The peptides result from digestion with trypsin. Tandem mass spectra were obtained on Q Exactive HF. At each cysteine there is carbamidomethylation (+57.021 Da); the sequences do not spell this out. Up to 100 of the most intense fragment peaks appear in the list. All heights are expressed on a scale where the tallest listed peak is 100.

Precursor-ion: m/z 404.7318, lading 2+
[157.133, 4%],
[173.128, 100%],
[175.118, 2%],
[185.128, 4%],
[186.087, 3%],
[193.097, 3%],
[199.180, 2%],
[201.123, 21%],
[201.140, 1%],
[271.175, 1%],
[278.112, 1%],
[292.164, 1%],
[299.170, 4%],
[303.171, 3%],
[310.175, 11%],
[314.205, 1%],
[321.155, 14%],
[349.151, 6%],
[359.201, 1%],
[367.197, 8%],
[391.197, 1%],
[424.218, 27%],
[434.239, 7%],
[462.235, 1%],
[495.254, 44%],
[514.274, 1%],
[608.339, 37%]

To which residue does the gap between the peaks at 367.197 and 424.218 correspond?
Spacing 57.021 -> glycine (G), residue mass 57.021.

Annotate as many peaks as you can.
173.128 a2+, 495.254 y5+, 608.339 y6+, 424.218 y4+, 201.123 b2+, 310.175 y2+, 367.197 y3+, 349.151 internal AGGY, 185.128 internal IA, 299.170 internal IAGG, 157.133 internal IA-CO, 186.087 internal AGG, 278.112 internal GGY, 314.205 b3+, 292.164 y2-H2O+

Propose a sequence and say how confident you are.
{"SLIAGGYK": "very high, 99%"}

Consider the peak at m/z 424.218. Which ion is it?
The peak at m/z 424.218 is the ion y4+, which here means the last 4 residues (GGYK), charge 1+.

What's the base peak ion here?
Peak m/z 173.128 -> a2+: the first 2 residues (SL), charge 1+, minus CO.